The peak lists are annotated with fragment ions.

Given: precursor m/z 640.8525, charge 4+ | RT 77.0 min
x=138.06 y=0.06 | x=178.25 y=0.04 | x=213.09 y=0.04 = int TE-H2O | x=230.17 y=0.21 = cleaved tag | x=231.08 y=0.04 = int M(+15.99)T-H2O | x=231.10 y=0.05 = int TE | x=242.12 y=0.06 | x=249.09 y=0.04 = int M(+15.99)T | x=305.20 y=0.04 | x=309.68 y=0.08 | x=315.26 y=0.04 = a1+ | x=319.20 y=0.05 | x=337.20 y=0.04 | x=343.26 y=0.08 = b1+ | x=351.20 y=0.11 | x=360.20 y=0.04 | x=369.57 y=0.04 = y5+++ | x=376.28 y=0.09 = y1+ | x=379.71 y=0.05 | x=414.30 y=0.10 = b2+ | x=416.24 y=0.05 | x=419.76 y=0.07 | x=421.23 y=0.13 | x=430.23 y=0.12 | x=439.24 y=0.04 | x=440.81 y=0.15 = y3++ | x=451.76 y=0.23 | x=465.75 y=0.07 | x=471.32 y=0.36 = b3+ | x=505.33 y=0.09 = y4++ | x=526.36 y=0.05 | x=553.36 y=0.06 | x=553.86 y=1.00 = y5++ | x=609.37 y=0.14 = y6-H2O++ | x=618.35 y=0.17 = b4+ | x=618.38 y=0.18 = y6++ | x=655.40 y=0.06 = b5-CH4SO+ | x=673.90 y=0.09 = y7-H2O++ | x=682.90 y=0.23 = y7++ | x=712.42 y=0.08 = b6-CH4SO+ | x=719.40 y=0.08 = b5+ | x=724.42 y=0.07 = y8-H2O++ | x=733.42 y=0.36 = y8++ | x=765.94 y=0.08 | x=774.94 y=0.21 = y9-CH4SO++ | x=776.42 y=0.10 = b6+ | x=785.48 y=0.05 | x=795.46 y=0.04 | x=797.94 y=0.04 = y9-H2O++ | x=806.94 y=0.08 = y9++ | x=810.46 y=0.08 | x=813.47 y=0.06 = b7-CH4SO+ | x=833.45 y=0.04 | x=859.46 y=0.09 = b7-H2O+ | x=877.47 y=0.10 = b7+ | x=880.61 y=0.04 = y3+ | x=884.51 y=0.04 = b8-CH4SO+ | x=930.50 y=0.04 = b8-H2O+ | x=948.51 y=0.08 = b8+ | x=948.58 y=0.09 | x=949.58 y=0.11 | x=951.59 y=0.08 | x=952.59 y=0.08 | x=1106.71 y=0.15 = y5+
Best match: (+229.16)-LAGM(+15.99)TGTAM(+15.99)TEEPEFK(+229.16)K(+229.16)
Reliability: 99%
Theoretical neutral mass: 2559.3533 Da | Mass error: +10.8 ppm | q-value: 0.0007 | From protein: Protein translocase subunit SecA (secA, Q24MT3) | Location: 366-382 | Organism: Desulfitobacterium hafniense

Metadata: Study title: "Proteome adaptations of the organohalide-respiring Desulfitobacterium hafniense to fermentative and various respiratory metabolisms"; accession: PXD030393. Species sampled: Desulfitobacterium hafniense DCB-2. Sample conditions: strain: DCB-2; material: cells; extract: OFF-Gel peptide fraction; fraction: 03. Digestion: trypsin. Fragment spectra were generated by HCD and measured on Orbitrap Fusion Lumos.